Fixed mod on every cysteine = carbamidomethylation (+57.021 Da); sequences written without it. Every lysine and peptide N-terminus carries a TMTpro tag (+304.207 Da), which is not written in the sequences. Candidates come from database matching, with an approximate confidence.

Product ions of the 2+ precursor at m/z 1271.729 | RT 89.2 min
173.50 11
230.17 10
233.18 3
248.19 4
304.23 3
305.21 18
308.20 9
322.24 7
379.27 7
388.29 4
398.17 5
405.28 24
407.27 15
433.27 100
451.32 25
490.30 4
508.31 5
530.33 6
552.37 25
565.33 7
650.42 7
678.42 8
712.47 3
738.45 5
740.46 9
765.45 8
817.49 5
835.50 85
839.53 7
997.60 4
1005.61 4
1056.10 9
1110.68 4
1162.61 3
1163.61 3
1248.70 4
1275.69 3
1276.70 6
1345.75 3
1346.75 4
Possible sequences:
* QPPLVTGISPNEGIPWTK (0.99)
Mods: only the fixed ones
Elemental formula: C105[13C]14H190N24[15N]4O32
Calculated mass: 2541.4452 Da
Intensity explained: 79%
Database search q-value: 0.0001
Protein: Exocyst complex component 2 (Exoc2, O54921)
Organism: Rattus norvegicus
Matched peaks: {"tag ion": 305.21, "internal PPL": 308.20, "internal PNEG": 398.17, "a1+": 405.28, "internal PPLV": 407.27, "b1+": 433.27, "y1+": 451.32, "internal PPLVT": 508.31, "b2+": 530.33, "y2+": 552.37, "internal PPLVTG": 565.33, "a4+": 712.47, "y3+": 738.45, "b4+": 740.46, "y4-H2O+": 817.49, "y4+": 835.50, "b5+": 839.53, "b7+": 997.60, "y6+": 1005.61, "b8+": 1110.68, "y8+": 1248.70, "y9+": 1345.75, "y9+ isotope": 1346.75}

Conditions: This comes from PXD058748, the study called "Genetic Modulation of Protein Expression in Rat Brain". Derived from Rattus norvegicus. Conditions of this sample: material: whole brain. The proteins had been digested by trypsin. Peptides were fragmented with HCD and the spectra were recorded on Orbitrap Fusion.